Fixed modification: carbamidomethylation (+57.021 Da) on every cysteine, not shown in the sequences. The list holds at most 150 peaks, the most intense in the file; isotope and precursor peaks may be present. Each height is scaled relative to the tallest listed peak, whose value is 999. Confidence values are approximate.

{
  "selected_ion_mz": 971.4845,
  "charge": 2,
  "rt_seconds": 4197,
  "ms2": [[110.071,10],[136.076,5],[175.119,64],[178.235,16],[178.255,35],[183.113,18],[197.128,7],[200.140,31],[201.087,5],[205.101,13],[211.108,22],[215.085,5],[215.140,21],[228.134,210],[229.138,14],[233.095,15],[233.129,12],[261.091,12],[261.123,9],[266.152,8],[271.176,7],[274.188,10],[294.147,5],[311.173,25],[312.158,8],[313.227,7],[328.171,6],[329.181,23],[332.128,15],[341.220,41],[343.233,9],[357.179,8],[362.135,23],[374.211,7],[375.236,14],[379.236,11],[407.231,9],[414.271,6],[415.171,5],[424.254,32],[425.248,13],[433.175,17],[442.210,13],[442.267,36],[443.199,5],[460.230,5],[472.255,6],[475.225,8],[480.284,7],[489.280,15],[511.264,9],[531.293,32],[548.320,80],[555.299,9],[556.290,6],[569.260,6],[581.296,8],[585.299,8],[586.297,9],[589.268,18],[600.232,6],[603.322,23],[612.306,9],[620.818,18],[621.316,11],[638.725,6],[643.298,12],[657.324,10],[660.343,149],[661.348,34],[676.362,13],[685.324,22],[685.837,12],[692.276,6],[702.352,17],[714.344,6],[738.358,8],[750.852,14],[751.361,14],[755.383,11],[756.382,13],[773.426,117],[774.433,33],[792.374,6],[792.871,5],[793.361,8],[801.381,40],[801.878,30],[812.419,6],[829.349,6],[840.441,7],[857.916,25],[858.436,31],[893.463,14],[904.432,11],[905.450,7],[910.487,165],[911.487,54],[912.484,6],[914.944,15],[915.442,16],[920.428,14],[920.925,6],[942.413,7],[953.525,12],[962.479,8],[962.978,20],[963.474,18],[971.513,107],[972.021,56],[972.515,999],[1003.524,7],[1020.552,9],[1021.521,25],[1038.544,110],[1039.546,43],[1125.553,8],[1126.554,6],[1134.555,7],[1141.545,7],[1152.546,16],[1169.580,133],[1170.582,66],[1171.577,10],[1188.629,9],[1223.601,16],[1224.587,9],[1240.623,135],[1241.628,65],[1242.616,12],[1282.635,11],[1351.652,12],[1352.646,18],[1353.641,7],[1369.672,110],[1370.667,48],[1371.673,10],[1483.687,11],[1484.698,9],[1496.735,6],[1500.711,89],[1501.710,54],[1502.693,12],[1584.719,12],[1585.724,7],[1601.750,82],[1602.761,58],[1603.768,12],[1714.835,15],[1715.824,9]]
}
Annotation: 175.119: y1+ +R | 274.188: y2+ +V | 375.236: y3+ +T | 489.280: y4+ +N | 603.322: y5+ +N | 660.343: y6+ +G | 773.426: y7+ +L | 910.487: y8+ +H | 1038.544: y9+ +Q | 1169.580: y10+ +M | 585.299: y10++ | 1240.623: y11+ +A | 620.818: y11++ | 1369.672: y12+ +E | 1500.711: y13+ +M | 750.852: y13++ | 1601.750: y14+ +T | 801.381: y14++ | 1714.835: y15+ +I | 857.916: y15++ | 914.944: y16++ +N | 228.134: b2+ +IN | 341.220: b3+ +I | 442.267: b4+ +T | 702.352: b6+ +ME | 904.432: b8+ +AM | 1282.635: b11+ +QHL | 472.255: y4-NH3+ | 586.297: y5-NH3+ | 893.463: y8-NH3+ | 1021.521: y9-NH3+ | 511.264: y9-NH3++ | 1152.546: y10-NH3+ | 1223.601: y11-NH3+ | 612.306: y11-NH3++ | 1351.652: y12-H2O+ | 1352.646: y12-NH3+ | 1483.687: y13-NH3+ | 1584.719: y14-NH3+ | 792.374: y14-H2O++ | 211.108: b2-NH3+ | 424.254: b4-H2O+ | 555.299: b5-H2O+ | 755.383: b7-H2O+ | 200.140: a2+ | 313.227: a3+ | 414.271: a4+ | 962.479: precursor-H2O++ | 962.978: precursor-NH3++ | 197.128: internal-IT-H2O | 201.087: internal-EA | 205.101: internal-TM-CO | 215.085: internal-TM-H2O | 215.140: internal-IT | 233.095: internal-TM | 261.091: internal-ME | 311.173: internal-NIT-H2O | 329.181: internal-NIT | 332.128: internal-MEA | 433.175: internal-TMEA | 475.225: internal-ITME | 110.071: imm H | 229.138: b2+ isotope | 621.316: y11++ isotope | 661.348: y6+ isotope | 774.433: y7+ isotope | 792.871: y14-H2O++ isotope | 801.878: y14++ isotope | 911.487: y8+ isotope | 912.484: y8+ 2nd isotope | 915.442: y16++ isotope | 963.474: precursor-NH3++ isotope | 1039.546: y9+ isotope | 1170.582: y10+ isotope | 1171.577: y10+ 2nd isotope | 1241.628: y11+ isotope | 1353.641: y12-NH3+ isotope | 1370.667: y12+ isotope | 1371.673: y12+ 2nd isotope | 1484.698: y13-NH3+ isotope | 1501.710: y13+ isotope | 1585.724: y14-NH3+ isotope | 1602.761: y14+ isotope | 1603.768: y14+ 2nd isotope | 1715.824: y15+ isotope
First choice: INITMEAMQHLGNNTVR
P(correct): 99%
Alternative assignments: none in contention
Molecular formula: C80H136N26O26S2 | Calculated monoisotopic mass: 1940.9561 Da | Precursor error: -0.8 ppm | Explained intensity: 60% | Bond coverage: 16 of 16 | Neutral mass: 1940.954 Da

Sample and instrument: The specimen is from Moorella thermoacetica ATCC 39073. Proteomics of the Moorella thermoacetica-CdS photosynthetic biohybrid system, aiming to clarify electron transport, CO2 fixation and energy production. Recorded for this sample: strain: ATCC 39073. Proteolytic enzyme: trypsin. MS/MS on Orbitrap Fusion Lumos, fragmentation by HCD.